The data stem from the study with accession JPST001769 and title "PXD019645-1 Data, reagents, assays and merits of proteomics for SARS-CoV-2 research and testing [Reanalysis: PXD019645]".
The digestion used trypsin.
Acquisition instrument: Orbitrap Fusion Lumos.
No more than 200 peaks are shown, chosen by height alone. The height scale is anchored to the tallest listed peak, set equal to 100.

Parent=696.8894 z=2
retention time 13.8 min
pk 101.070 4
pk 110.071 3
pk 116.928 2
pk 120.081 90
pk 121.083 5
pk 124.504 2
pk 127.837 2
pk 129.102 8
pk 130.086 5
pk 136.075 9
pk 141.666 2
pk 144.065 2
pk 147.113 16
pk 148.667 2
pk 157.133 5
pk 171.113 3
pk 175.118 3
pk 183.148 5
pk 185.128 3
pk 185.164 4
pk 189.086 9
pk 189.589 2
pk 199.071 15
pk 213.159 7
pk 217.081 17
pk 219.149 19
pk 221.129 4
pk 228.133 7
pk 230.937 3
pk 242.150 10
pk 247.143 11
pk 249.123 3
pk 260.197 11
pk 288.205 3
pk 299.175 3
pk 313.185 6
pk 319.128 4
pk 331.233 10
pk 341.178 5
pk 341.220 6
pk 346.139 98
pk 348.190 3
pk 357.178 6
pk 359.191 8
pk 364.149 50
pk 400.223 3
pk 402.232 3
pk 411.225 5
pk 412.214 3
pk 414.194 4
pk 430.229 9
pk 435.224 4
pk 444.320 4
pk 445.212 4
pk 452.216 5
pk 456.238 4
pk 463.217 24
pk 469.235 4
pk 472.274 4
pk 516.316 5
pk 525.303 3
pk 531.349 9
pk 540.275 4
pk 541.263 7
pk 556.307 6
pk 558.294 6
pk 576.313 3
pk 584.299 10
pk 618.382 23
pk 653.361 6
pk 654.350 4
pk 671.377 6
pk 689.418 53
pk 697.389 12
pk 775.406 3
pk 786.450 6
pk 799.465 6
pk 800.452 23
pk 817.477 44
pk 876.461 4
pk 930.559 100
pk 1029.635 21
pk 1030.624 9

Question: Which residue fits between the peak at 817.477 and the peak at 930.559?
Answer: gap=113.082; residue=leucine or isoleucine (L/I); residue mass=113.084

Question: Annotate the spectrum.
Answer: 147.113: y1, 260.197: y2, 331.233: y3, 444.320: y4, 531.349: y5, 618.382: y6, 689.418: y7, 817.477: y8, 930.559: y9, 1029.635: y10, 217.081: b2, 364.149: b3, 463.217: b4, 775.406: b7, 129.102: y1-H2O, 130.086: y1-NH3, 799.465: y8-H2O, 800.452: y8-NH3, 199.071: b2-H2O, 346.139: b3-H2O, 445.212: b4-H2O, 558.294: b5-H2O, 189.086: a2, 435.224: a4, 157.133: int(LA-CO), 185.128: int(LA), 185.164: int(VL-CO), 213.159: int(VL), 219.149: int(FV-CO), 221.129: int(TF-CO), 242.150: int(LQ), 247.143: int(FV), 249.123: int(TF), 313.185: int(LQA), 341.220: int(VLQ), 348.190: int(TFV), 359.191: int(ASSL), 101.070: immonium Q, 120.081: immonium F, 121.083: immonium F 13C

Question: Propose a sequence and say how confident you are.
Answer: DTFVLQASSLAIK [confident, 99%]

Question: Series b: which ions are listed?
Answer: b2, b3, b4 and b7.

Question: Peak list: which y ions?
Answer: y1, y2, y3, y4, y5, y6, y7, y8, y9 and y10.

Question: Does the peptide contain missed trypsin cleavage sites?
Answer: The peptide contains none.